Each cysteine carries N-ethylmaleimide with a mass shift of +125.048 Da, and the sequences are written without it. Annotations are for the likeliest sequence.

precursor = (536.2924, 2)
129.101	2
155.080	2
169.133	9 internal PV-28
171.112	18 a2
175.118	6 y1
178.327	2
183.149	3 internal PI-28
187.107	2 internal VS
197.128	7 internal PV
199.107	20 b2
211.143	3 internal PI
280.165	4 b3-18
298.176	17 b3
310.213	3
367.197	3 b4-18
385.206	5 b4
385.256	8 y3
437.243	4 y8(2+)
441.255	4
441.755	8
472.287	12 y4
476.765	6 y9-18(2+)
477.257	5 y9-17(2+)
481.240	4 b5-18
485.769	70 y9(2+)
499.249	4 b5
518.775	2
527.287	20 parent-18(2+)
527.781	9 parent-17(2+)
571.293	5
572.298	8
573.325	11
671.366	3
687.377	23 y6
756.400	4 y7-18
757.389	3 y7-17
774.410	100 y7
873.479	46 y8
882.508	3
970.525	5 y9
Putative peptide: TPVSNTSPIR - 99%
Elemental formula: C45H78N14O16; Matched intensity: 89%; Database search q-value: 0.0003; Measured neutral mass: 1070.570 Da; Residues the ladder does not order: P8-I9

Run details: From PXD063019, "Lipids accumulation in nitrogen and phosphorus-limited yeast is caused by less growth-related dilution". The study covers Yarrowia lipolytica and Rhodotorula toruloides. Recorded for this sample: strain: IFO0880; material: cells; method: label-free data-dependent acquisition, Orbitrap Fusion Lumos. Proteolytic enzyme: trypsin. Fragmentation technique: HCD.